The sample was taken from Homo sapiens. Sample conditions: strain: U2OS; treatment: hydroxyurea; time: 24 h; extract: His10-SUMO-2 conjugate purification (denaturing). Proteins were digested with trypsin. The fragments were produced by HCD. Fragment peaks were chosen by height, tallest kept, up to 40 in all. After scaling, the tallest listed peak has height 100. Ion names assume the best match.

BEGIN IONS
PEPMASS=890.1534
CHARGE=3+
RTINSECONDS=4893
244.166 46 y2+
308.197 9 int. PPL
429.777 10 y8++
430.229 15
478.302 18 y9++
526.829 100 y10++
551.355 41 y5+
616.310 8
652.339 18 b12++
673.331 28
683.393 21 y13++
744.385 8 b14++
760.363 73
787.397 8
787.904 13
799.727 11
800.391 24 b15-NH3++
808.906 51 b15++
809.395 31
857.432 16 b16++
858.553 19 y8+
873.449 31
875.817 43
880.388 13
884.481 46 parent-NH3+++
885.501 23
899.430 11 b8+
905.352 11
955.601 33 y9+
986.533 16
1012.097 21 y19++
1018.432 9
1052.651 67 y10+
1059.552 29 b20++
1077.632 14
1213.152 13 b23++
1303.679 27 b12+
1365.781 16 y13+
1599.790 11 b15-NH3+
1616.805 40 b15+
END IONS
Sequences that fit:
  [Carbamyl]-SGNTDKPRPPPLPSEPPPPLPPLPK (confidence 90%)
Modifications: carbamylation on the N-terminus; Molecular formula: C122H194N32O35; Calculated monoisotopic mass: 2667.4384 Da; Error: -0.0 ppm; Intensity explained: 67%; Precursor neutral mass: 2667.438 Da; Order not shown by the fragments: S1-K6, P7-R8, P9-L12, P13-S14, P18-L20, P21-L23, P24-K25